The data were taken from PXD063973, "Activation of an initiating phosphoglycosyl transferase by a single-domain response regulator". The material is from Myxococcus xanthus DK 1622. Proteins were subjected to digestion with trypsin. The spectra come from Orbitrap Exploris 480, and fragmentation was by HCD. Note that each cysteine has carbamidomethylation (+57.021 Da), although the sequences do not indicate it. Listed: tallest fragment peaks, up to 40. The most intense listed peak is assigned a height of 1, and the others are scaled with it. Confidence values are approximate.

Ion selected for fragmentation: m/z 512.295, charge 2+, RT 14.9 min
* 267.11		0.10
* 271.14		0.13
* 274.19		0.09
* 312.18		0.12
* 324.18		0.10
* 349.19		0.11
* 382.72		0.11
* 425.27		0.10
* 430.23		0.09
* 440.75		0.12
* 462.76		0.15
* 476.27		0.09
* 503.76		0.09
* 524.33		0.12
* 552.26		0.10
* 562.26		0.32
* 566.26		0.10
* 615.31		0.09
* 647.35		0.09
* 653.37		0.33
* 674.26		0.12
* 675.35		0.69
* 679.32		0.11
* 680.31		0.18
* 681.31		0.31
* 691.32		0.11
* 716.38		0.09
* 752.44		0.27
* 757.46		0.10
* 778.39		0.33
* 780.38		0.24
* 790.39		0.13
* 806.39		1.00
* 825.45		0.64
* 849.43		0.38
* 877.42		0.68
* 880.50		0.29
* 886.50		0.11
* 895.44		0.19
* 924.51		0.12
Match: AAGAVEVHLR selected as M+1, very likely, 85%
PTMs: none; Chemical formula: C44H75N15O13; Share of listed intensity explained: 17%; Order not shown by the fragments: G3-A4, H8-R10
Annotation: 653.37 = y_5, 880.50 = y_8, 752.44 = y_6, 271.14 = b_4, 524.33 = y_4, 440.75 = y_8²⁺, 425.27 = y_3, 476.27 = y_9²⁺
Likely interfering peptide: FREELMAK (2+, m/z 512.27): 349.19 = y_3, 562.26 = b_4, 675.35 = b_5, 806.39 = b_6, 877.42 = b_7